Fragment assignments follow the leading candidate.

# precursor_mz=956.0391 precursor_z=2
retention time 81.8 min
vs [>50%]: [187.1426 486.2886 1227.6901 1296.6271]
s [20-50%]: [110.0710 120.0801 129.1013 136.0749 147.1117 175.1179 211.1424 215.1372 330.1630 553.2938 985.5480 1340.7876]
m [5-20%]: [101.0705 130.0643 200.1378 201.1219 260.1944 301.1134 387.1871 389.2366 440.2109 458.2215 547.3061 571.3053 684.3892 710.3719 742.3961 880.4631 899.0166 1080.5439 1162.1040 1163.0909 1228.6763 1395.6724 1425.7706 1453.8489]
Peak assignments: y(1) +K 147.1117, y(2) +L 260.1944, y(3) +E 389.2366, y(4) +P 486.2886, y(9) 985.5480, y(10) +K[GG] 1227.6901, y(12) +LI 1453.8489, b(2) +TV 201.1219, b(4) +DA 387.1871, b(5) +A 458.2215, b(6) +L 571.3053, b(7) +I 684.3892, b(13) 1425.7706, y(1)-H2O 129.1013, b(5)-H2O 440.2109, b(6)-H2O 553.2938
First choice: TVDAALIK[GG]SIEAVPELK [99%]
Matched intensity: 42%
Apparently also in the isolation window: TIDANVSEAEGIYSALEK, charge 2, m/z 955.48; its peaks: b(2) 215.1372, b(3) 330.1630, y(5) 547.3061, y(6) 710.3719, y(10) 1080.5439, y(12) 1296.6271

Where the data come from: The sample was prepared from Arabidopsis thaliana. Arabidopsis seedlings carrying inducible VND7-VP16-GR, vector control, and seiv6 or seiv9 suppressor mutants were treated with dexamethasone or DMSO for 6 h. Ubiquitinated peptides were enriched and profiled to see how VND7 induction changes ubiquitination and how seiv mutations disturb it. The sample: material: seedling; treatment: dexamethasone (DEX); dose: 10 uM; time: 6 h; medium: Murashige and Skoog medium; extract: ubiquitin remnant (K-ε-GG) peptide immunoprecipitation. For digestion, trypsin was used. Spectra from Q Exactive Plus, fragmentation method HCD.